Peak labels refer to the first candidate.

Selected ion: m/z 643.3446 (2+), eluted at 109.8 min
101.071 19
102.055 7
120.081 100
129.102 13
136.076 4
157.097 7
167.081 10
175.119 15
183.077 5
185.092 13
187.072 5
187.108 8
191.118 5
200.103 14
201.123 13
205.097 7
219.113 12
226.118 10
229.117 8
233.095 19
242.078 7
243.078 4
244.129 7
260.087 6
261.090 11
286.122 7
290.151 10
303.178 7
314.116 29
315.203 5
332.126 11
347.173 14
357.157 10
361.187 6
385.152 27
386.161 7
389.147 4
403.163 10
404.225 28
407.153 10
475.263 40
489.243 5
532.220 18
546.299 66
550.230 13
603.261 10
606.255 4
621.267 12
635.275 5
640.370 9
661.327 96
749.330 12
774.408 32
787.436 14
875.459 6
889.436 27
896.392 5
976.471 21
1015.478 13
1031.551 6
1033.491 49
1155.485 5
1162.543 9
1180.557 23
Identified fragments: 315.203 (y3 +PAK), 640.370 (y6 +PLD), 787.436 (y7 +F), 386.161 (b4), 129.102 (y1-H2O), 201.123 (y2-NH3), 187.108 (a2), 120.081 (imm(F))
Likeliest peptide: DVNGIFPLDPAK
Match probability: 90%
Modified residues: none; Chemical formula: C59H92N14O18; Monoisotopic mass: 1284.6714 Da; Explained intensity: 17%; Bonds covered: 4 of 11; Stretches of unproven order: D1-G4, P7-D9, P10-K12
Further peaks fit a co-eluting peptide: EMAAFAQFGSDLDAATQR/3 at m/z 643.63, with 175.119 (y1), 261.090 (b2), 303.178 (y2), 332.126 (b3), 403.163 (b4), 404.225 (y3), 475.263 (y4), 546.299 (y5), 550.230 (b5), 621.267 (b6), 661.327 (y6), 749.330 (b7), 774.408 (y7), 889.436 (y8), 896.392 (b8), 976.471 (y9), 1033.491 (y10), 1155.485 (b11), 1180.557 (y11)

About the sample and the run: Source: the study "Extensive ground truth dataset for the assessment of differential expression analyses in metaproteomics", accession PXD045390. Digestion was done with trypsin. For these measurements the instrument was Orbitrap Exploris 480 and fragmentation was done by HCD.